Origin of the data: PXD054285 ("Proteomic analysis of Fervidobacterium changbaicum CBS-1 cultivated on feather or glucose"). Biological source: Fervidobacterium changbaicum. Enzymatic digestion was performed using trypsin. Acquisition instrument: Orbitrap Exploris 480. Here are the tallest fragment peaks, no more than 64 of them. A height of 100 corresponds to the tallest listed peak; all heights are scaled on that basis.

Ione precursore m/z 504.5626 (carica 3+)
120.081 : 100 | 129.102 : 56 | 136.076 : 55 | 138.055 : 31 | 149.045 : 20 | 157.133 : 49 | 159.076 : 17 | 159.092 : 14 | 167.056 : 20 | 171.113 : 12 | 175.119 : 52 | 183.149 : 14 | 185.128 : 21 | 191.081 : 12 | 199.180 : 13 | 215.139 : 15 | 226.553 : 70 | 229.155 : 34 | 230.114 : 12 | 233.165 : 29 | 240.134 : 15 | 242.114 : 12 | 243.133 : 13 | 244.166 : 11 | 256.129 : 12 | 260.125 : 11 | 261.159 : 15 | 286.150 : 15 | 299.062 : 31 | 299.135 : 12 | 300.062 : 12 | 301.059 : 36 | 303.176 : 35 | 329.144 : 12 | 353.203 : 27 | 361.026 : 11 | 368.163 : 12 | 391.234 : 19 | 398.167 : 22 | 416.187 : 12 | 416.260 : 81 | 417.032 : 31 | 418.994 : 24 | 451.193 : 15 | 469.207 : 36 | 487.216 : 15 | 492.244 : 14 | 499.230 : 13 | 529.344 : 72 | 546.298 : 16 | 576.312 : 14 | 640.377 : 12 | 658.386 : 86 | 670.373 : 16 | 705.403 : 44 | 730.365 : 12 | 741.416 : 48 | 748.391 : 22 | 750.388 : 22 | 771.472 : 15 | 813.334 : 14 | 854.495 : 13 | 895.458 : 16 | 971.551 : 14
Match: YWATEMHVDGFR
Confidence in the match: about even, 60%
Alternative assignments: other (about even, 40%)
Measured neutral mass: 1510.666 Da
Annotated peaks: 120.08 F immonium | 136.08 Y immonium | 159.09 W immonium | 175.12 y1 | 451.19 b7-H2O 2+ | 487.22 y8-NH3 2+ | 730.37 y6
Probable second peptide in the scan: ALEKVEALEIIQR (3+, m/z 504.63): 185.13 b2 | 303.18 y2 | 416.26 y3 | 529.34 y4 | 658.39 y5 | 670.37 b6 | 741.42 b7 | 771.47 y6 | 854.50 b8 | 971.55 y8